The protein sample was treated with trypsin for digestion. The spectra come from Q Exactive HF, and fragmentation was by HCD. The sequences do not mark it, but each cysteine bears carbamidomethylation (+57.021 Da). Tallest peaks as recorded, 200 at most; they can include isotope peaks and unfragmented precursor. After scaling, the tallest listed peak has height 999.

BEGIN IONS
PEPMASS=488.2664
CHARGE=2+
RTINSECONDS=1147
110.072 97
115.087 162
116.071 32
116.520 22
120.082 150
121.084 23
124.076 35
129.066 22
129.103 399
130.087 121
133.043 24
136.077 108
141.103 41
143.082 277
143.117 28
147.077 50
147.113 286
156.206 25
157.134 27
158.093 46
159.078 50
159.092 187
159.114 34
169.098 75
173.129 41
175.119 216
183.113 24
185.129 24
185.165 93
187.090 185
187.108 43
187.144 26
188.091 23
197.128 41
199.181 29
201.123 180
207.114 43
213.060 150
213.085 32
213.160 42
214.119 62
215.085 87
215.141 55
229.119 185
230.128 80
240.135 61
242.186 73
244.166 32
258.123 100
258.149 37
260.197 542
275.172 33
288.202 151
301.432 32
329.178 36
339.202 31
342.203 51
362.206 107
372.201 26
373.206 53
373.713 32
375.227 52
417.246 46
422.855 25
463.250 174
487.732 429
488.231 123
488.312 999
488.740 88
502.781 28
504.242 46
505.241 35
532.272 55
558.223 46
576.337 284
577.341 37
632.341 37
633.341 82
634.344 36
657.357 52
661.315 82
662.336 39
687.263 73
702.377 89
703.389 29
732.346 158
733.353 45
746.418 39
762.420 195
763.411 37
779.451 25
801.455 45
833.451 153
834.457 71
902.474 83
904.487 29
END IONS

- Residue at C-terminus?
  Lysine, written K.

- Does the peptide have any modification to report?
  The answer is no.

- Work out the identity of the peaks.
  147.11 y1
275.17 y2
362.21 y3
463.25 y4
576.34 y5
762.42 y6
833.45 y7
904.49 y8
143.08 b2
214.12 b3
129.10 y1-H2O
130.09 y1-NH3
258.15 y2-NH3
115.09 a2
159.09 immonium W
577.34 y5 13C
834.46 y7 13C

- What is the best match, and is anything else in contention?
  AAAWITSQK
Confidence: confident

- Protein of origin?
  von Willebrand factor A domain-containing protein 5A (LOC103909810, A0A8M3ANV7), residues 714 to 722; number of other genes with the same peptide: 1.

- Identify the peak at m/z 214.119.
  The signal at m/z 214.119 is annotated b3: the first 3 residues (AAA), charge 1+.